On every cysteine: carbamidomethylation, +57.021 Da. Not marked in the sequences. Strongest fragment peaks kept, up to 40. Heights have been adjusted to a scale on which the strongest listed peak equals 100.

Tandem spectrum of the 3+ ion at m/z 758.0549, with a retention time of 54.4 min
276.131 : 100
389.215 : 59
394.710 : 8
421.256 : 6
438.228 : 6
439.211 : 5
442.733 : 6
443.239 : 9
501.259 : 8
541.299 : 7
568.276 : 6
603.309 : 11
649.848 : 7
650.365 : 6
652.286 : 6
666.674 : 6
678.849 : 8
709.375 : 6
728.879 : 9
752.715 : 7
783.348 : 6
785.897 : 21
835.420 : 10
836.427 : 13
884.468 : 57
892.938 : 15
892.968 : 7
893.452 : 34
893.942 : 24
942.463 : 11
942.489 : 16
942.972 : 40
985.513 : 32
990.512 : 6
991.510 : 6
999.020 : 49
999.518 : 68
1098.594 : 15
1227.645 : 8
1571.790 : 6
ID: FQLVDVNTGAELTPHQTFVR - firm
PTMs: none | Mass error: -9.6 ppm | Intensity explained: 70% | Bond coverage: 13 of 19 | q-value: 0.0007 | Protein match: Dolichyl-diphosphooligosaccharide--protein glycosyltransferase subunit 2 (RPN2, P04844) | Protein positions: 418-437 | Taxon: Homo sapiens | Stretches of unproven order: F1-Q2, T8-G9, P14-H15, Q16-T17, F18-R20
Annotated peaks: 276.131 (b2) | 389.215 (b3) | 421.256 (y3) | 442.733 (y7^2) | 541.299 (y9-17^2) | 603.309 (b5) | 649.848 (y11^2) | 650.365 (y5) | 728.879 (y13^2) | 785.897 (y14^2) | 835.420 (y15^2) | 884.468 (y7) | 892.938 (y16^2) | 942.489 (y17^2) | 985.513 (y8) | 990.512 (y18-17^2) | 999.020 (y18^2) | 999.518 (y18^2 13C) | 1098.594 (y9) | 1227.645 (y10)

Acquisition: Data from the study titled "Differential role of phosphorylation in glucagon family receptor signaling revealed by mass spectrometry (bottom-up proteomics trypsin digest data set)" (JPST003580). Taxon: Homo sapiens. Recorded for this sample: strain: FreeStyle 293-F; material: cells; treatment: vehicle (DMSO); time: 10 min. Proteins were digested with trypsin.